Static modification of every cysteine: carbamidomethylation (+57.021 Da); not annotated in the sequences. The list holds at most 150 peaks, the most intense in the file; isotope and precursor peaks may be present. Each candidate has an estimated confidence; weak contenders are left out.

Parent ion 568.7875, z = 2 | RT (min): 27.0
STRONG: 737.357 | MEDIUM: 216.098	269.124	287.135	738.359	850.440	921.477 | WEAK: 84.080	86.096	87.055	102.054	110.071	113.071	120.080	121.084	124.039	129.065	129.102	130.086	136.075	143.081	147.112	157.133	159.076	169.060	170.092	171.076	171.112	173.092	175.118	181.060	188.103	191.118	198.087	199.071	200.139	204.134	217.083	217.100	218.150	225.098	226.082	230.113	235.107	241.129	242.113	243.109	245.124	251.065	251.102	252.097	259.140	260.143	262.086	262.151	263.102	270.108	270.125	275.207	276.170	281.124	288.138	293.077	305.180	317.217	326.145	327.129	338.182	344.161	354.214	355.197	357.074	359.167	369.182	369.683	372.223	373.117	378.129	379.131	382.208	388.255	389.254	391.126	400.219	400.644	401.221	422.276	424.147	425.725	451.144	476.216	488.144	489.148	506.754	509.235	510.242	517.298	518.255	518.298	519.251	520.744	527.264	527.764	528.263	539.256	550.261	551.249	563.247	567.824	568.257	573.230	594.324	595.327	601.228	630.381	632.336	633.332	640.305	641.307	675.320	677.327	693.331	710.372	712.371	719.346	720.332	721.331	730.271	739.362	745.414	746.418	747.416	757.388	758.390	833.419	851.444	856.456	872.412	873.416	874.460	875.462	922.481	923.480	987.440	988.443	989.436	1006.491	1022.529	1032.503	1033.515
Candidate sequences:
- NTAIPTYNSR (prob. 99%)
PTMs: none | Chemical formula: C48H77N15O17 | Error: -1.5 ppm | Matched intensity: 71% | Bonds covered: 8 of 9 | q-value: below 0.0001
Identified fragments:
* 175.118 = y1
* 262.151 = y2
* 539.256 = y4
* 640.305 = y5
* 737.357 = y6
* 369.182 = y6++
* 850.440 = y7
* 425.725 = y7++
* 921.477 = y8
* 1022.529 = y9
* 216.098 = b2
* 287.135 = b3
* 400.219 = b4
* 245.124 = y2-NH3
* 359.167 = y3-NH3
* 719.346 = y6-H2O
* 720.332 = y6-NH3
* 833.419 = y7-NH3
* 198.087 = b2-H2O
* 199.071 = b2-NH3
* 269.124 = b3-H2O
* 270.108 = b3-NH3
* 382.208 = b4-H2O
* 87.055 = a1
* 188.103 = a2
* 259.140 = a3
* 372.223 = a4
* 173.092 = int. TA
* 476.216 = int. PTYN
* 563.247 = int. PTYNS
* 86.096 = immonium L/I
* 136.075 = immonium Y
* 217.100 = b2 isotope
* 260.143 = a3 isotope
* 270.125 = b3-H2O isotope
* 288.138 = b3 isotope
* 369.683 = y6++ isotope
* 401.221 = b4 isotope
* 641.307 = y5 isotope
* 721.331 = y6-NH3 isotope
* 738.359 = y6 isotope
* 739.362 = y6 2nd isotope
* 851.444 = y7 isotope
* 922.481 = y8 isotope
* 923.480 = y8 2nd isotope
Probably mixed in: FDDYGDFKK/2 at m/z 567.76, with y1 147.112, b2 263.102, y2 275.207, b3 378.129, y3 422.276, y5 594.324, y6 757.388, y7 872.412, y8 987.440

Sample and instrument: Organism: Prevotella intermedia ATCC 25611 = DSM 20706. The sample: strain: ATCC 25611. The proteins underwent trypsin digestion. What were the spectra measured on? Orbitrap Fusion Lumos.